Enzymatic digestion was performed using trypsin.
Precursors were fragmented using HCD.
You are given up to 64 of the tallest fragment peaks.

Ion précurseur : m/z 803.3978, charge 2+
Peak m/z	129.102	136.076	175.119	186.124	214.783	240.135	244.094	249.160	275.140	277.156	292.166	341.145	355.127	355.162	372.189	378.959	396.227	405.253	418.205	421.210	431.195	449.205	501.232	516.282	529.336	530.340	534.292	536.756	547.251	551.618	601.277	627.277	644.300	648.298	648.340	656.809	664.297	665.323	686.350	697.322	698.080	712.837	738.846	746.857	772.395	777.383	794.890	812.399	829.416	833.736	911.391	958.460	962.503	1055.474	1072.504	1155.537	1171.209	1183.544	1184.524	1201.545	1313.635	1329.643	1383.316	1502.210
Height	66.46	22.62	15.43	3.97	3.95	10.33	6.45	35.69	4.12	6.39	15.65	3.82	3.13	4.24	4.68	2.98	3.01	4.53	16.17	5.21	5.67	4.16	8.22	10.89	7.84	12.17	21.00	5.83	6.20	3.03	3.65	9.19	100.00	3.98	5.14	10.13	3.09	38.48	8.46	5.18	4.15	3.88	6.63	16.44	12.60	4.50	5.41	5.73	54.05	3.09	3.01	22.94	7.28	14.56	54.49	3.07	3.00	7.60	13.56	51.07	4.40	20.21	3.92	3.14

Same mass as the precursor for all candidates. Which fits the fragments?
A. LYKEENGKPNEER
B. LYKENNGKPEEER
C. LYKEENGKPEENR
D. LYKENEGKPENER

Candidate D. The b and y ions that match come to 17 for A, 13 for B, 18 for C and 20 for D.

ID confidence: 99%
Fragment assignments: 136.076 -> Imm-Y; 175.119 -> y1; 186.124 -> internal GK; 244.094 -> internal EN; 249.160 -> a2; 277.156 -> b2; 292.166 -> internal YK; 341.145 -> internal PEN; 372.189 -> internal KEN; 405.253 -> b3; 418.205 -> y3; 421.210 -> internal YKE; 501.232 -> internal KENE; 516.282 -> b4-H2O; 534.292 -> b4; 536.756 -> y9²⁺; 547.251 -> y4; 601.277 -> y10²⁺; 627.277 -> y5-NH3; 644.300 -> y5; 648.340 -> b5; 656.809 -> y11-NH3²⁺; 665.323 -> y11²⁺; 746.857 -> y12²⁺; 772.395 -> y6; 777.383 -> b6; 794.890 -> prec-NH3²⁺; 829.416 -> y7; 958.460 -> y8; 962.503 -> b8; 1055.474 -> y9-NH3; 1072.504 -> y9; 1183.544 -> y10-H2O; 1184.524 -> y10-NH3; 1201.545 -> y10; 1329.643 -> y11